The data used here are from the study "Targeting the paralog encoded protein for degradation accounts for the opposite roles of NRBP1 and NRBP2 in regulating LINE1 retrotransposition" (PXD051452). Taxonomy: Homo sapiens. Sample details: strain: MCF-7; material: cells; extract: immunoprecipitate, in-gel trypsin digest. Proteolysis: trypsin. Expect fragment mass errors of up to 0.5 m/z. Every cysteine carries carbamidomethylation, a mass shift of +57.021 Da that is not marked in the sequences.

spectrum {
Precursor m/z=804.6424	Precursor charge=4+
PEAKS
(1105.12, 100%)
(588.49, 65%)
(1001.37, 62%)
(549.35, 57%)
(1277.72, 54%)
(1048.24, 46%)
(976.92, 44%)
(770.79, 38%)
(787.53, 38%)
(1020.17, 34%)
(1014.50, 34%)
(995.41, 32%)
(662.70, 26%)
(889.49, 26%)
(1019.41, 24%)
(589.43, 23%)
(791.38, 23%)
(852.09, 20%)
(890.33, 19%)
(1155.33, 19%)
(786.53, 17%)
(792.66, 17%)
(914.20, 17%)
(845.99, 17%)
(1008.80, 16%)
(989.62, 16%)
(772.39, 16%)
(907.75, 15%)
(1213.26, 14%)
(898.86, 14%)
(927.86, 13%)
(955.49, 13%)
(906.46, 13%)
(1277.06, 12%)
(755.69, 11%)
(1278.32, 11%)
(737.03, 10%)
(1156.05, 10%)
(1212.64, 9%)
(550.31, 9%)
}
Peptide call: DVDEAYM(ox)N(deam)KVELESRLEGLTDEINFLR, favoured, 65% / DVDEAYM(ox)NKVELESR(cit)LEGLTDEINFLR, outside chance, 20%
The site of the modification is ambiguous.
Fragment matches for the leading candidate: 549.35 y4; 550.31 y4 isotope; 770.79 b20+++; 791.38 y6; 889.49 y7-NH3; 898.86 b15++; 906.46 y7; 955.49 b8 or b16++; 976.92 b25+++; 989.62 y8-H2O; 1001.37 y25+++; 1014.50 b26+++; 1020.17 b17++; 1048.24 b18++; 1105.12 b19++; 1213.26 b21++; 1277.72 b22++